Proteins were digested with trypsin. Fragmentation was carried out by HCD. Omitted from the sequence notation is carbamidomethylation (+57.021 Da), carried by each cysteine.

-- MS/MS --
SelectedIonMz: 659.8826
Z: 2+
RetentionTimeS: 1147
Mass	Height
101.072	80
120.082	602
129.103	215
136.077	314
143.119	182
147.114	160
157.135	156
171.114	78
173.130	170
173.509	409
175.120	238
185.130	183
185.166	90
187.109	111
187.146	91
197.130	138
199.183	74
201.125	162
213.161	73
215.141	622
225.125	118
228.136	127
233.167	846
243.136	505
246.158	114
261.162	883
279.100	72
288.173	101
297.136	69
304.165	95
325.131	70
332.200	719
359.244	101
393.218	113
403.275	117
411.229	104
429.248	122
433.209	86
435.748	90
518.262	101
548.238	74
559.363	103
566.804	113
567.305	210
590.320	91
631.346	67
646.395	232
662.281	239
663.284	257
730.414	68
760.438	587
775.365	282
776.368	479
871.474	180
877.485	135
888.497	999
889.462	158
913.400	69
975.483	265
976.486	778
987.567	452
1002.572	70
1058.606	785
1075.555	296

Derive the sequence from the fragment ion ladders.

Precursor neutral mass is 1317.751 Da (m/z 659.8826, charge state 2+).

With water plus a proton (19.018) as the starting point, the y ladder from the C-terminus reads:
y1 175.120: +156.102 = R
y2 246.158: +71.038 = A
y3 359.244: +113.086 = L/I
y5 559.363: +200.119 = perhaps L/I + S, or T + V (order unknown)
y6 646.395: +87.032 = S
y7 760.438: +114.043 = N
y8 888.497: +128.059 = Q
y9 987.567: +99.070 = V
y10 1058.606: +71.039 = A
Delta (MH+ - last y): 260.15 = perhaps F + L/I (order unknown)

b ions in order from the N-terminus, measured from a proton (1.007):
b2 261.162: +260.155 = perhaps F + L/I (order unknown)
b3 332.200: +71.038 = A

Reading, N- to C-terminus: <260.155>AVQNS<200.119>LAR (unresolved stretches are given as masses). L stands for leucine or isoleucine, which have the same mass.

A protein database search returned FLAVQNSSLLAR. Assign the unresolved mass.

260.155 Da is FL, whose residues add up to 260.152.
200.119 Da is SL, whose residues add up to 200.116.
The whole peptide comes to 1317.740 Da, against 1317.751 measured.

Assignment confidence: 0.99
Peak annotations: imm Q 101.072; imm F 120.082; int. AV-CO 143.119; int. LA-CO 157.135; int. AV 171.114; int. SL-CO 173.130; y1 175.120; int. LA 185.130; int. SL 201.125; int. VQ 228.136; a2 233.167; y2 246.158; b2 261.162; b3 332.200; y3 359.244; y8-H2O++ 435.748; y5 559.363; y6 646.395; y7 760.438; y8-NH3 871.474; y8 888.497; y9 987.567; y10 1058.606